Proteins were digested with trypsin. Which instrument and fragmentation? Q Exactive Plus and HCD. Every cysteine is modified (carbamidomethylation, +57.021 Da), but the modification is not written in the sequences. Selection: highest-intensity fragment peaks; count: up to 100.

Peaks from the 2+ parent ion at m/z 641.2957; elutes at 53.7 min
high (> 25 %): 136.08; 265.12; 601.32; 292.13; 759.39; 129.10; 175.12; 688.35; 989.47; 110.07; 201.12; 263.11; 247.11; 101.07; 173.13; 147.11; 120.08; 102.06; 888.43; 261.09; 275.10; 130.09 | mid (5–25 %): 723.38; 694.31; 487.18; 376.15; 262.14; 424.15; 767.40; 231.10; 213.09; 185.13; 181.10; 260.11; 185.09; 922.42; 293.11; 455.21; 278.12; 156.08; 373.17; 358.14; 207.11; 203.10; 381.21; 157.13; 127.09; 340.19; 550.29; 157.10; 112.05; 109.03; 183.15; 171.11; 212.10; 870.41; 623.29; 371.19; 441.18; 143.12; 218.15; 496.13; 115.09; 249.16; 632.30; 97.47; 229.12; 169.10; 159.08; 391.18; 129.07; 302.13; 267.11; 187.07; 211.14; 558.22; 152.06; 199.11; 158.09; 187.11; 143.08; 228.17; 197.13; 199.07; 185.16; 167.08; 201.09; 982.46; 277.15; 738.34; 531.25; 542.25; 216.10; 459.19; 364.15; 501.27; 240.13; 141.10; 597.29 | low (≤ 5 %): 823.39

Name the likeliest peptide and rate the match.
EYTEASPLEDK [99%]

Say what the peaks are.
a1 (102.06), y1-H2O (129.10), y1-NH3 (130.09), Imm-Y (136.08), y1 (147.11), y2 (262.14), a2 (265.12), b2-H2O (275.10), b2 (293.11), internal TEA (302.13), internal PLE (340.19), y7-H2O²⁺ (371.19), y3-H2O (373.17), b3-H2O (376.15), y3 (391.18), internal PLED (455.21), y5 (601.32), y6 (688.35), y7 (759.39), y8-H2O (870.41), y8 (888.43), y9 (989.47)

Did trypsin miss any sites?
None were missed.